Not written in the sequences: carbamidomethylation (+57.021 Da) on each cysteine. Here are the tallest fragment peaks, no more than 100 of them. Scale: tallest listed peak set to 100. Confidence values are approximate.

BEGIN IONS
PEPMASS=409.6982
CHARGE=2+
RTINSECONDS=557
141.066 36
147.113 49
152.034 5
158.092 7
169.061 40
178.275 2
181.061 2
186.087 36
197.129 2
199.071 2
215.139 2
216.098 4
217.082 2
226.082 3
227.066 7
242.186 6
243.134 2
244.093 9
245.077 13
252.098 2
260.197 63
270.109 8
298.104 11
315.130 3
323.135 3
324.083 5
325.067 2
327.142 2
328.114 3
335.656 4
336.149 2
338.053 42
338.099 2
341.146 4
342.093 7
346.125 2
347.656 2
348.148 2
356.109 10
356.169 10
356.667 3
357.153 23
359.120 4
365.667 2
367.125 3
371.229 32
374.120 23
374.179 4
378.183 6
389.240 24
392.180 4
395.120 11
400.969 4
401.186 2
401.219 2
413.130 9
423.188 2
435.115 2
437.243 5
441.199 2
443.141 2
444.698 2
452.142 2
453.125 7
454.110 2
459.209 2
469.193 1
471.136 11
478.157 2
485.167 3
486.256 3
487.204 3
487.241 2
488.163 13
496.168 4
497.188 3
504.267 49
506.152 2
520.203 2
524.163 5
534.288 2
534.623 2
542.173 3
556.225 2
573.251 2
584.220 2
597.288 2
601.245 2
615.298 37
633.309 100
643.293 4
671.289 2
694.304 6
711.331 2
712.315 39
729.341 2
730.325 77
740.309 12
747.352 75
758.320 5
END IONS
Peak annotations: 147.113 is y1, 260.197 is y2, 389.240 is y3, 504.267 is y4, 633.309 is y5, 747.352 is y6, 374.179 is y6++, 186.087 is b2, 315.130 is b3, 242.186 is y2-H2O, 371.229 is y3-H2O, 486.256 is y4-H2O, 487.241 is y4-NH3, 615.298 is y5-H2O, 729.341 is y6-H2O, 730.325 is y6-NH3, 365.667 is y6-NH3++, 169.061 is b2-NH3, 298.104 is b3-NH3, 413.130 is b4-NH3, 542.173 is b5-NH3, 158.092 is a2, 401.186 is p-NH3++, 215.139 is internal-EL-CO, 216.098 is internal-NE-CO, 217.082 is internal-ED-CO, 226.082 is internal-NE-H2O, 227.066 is internal-ED-H2O, 243.134 is internal-EL, 244.093 is internal-NE, 245.077 is internal-ED, 356.109 is internal-EDE-H2O, 359.120 is internal-NED, 374.120 is internal-EDE, 487.204 is internal-EDEL, 488.163 is internal-NEDE
Potential peptides:
1. ANEDELK - 99%
Modifications: none; Chemical formula: C33H55N9O15; Calculated monoisotopic mass: 817.3818 Da; Explained intensity: 68%; Bond coverage: 6 of 6; Precursor neutral mass: 817.382 Da; Order not fixed by the main ion series: none

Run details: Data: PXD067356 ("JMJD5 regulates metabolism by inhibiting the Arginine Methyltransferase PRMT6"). The study covers Homo sapiens and Mus musculus. Sample conditions: genotype: JMJD5 catalytically dead mutant. Protease used: trypsin. MS instrument: Orbitrap Fusion Lumos | fragmentation: HCD.